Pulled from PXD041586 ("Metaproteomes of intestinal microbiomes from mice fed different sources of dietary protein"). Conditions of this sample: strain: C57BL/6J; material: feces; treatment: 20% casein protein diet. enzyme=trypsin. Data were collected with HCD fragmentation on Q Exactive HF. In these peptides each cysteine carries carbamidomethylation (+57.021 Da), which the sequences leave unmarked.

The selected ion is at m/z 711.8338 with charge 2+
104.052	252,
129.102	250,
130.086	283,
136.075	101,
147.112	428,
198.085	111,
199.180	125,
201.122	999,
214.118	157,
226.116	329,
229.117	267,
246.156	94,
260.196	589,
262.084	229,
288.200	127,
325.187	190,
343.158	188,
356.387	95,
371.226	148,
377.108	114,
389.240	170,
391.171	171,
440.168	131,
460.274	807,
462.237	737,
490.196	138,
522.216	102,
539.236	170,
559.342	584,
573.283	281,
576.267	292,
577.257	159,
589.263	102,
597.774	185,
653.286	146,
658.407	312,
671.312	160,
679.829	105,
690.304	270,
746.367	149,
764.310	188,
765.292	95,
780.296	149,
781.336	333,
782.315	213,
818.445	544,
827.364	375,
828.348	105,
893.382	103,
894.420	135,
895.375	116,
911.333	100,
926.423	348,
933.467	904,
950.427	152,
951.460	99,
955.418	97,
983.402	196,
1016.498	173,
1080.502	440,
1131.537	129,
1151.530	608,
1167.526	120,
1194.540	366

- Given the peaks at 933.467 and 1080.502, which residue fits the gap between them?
  Measured gap 147.035 versus residue mass 147.035: a match to methionine (M) with oxidation.

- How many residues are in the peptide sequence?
  Its length is 12 residues.

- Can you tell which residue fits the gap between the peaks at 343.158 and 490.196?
  A gap of 147.038 fits methionine (M) with oxidation, residue mass 147.035.

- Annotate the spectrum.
  104.052 is immonium M, 129.102 is y1-H2O, 130.086 is y1-NH3, 147.112 is y1, 201.122 is a2, 229.117 is b2, 260.196 is y2, 262.084 is int NM[+15.9949], 343.158 is b3, 371.226 is y3-H2O, 377.108 is int NM[+15.9949]D, 389.240 is y3, 460.274 is y4, 490.196 is b4, 559.342 is y5, 589.263 is y10-NH3++, 597.774 is y10++, 658.407 is y6, 679.829 is precursor-CH4SO++, 818.445 is y7, 933.467 is y8, 1016.498 is y9-CH4SO, 1080.502 is y9, 1194.540 is y10

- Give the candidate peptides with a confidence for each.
  DLNM[+15.9949]DCVVAEIK (prob. 0.99)